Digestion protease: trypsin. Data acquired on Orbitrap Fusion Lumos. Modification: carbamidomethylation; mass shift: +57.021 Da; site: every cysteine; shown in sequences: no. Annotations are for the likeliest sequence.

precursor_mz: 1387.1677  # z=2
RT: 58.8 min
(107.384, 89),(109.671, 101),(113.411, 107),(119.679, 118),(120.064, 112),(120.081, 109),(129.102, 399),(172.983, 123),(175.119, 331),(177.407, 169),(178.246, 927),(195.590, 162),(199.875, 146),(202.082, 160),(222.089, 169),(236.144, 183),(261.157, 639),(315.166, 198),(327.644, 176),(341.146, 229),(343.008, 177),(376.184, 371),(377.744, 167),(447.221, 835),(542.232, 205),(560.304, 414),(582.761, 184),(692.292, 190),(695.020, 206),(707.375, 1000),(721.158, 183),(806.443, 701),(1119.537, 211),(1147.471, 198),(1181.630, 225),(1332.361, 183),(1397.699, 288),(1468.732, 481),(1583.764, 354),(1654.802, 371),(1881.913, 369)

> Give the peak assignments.
261.157	y2
376.184	y3
447.221	y4
560.304	y5
707.375	y6
806.443	y7
1181.630	y10
1397.699	y12
1468.732	y13
1583.764	y14
1654.802	y15
1881.913	y17
202.082	b3
315.166	b4
692.292	b7
1119.537	b11
129.102	y1-H2O
120.081	imm. F

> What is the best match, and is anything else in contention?
GGSLEM(+15.99)TSLNLADASEFEVVFLADNK
Confidence in the match: 0.99

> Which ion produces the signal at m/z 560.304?
Ion y5 is the peak at m/z 560.304: the last 5 residues (LADNK), charge 1+.

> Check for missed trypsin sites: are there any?
No missed sites.

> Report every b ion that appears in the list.
b3, b4, b7 and b11.

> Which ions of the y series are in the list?
y2, y3, y4, y5, y6, y7, y10, y12, y13, y14, y15 and y17.